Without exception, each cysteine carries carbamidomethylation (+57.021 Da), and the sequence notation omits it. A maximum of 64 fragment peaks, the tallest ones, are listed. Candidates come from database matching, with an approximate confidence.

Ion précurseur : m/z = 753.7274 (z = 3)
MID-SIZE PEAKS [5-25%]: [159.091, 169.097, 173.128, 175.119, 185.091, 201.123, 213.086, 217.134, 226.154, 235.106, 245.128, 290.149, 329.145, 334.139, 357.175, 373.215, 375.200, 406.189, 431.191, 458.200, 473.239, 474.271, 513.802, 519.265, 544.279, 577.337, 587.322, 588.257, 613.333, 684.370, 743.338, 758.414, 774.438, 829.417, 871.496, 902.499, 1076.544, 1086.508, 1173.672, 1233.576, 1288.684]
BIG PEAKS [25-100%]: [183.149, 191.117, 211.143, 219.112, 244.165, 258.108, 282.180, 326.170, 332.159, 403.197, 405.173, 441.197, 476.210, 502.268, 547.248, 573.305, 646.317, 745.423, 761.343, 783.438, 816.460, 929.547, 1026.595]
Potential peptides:
1) AFADAAVDPIDFPLAPAYAVPK: secure
Modified residues: none; Chemical formula: C108H159N23O30; Theoretical neutral mass: 2258.1623 Da; Error: -0.9 ppm; Explained intensity: 81%; Backbone bonds with an ion: 15 of 21; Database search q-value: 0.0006
Fragment assignments:
  745.423 y7
  403.197 internal-APAY
  502.268 internal-PAYAV
  326.170 internal-DPI
  1026.595 y10
  244.165 y2
  183.149 internal-PI-28
  191.117 a2
  211.143 internal-PI
  816.460 y8
  547.248 b6
  441.197 internal-DPID
  219.112 b2
  646.317 b7
  761.343 b8
  282.180 internal-PLA
  258.108 internal-ADA
  476.210 b5
  332.159 internal-PAY
  929.547 y9
  405.173 b4
  329.145 internal-ADAA
  373.215 y7(2+)
  1086.508 b11
  334.139 internal-FAD
  169.097 internal-AP
  1288.684 y12
  513.802 y10(2+)
  1233.576 b12
  473.239 internal-PIDF
  213.086 internal-DP
  245.128 internal-FP
  235.106 internal-AY
  226.154 y2-18
  613.333 internal-PLAPAY
  185.091 internal-DP-28
  217.134 internal-FP-28
  290.149 b3
  577.337 y5
  458.200 b5-18
  1173.672 y11
  357.175 internal-DAAV
  743.338 b8-18

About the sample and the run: Material from Mus musculus was analysed. Protein cleavage by trypsin. MS/MS on Q Exactive Plus, fragmentation by HCD.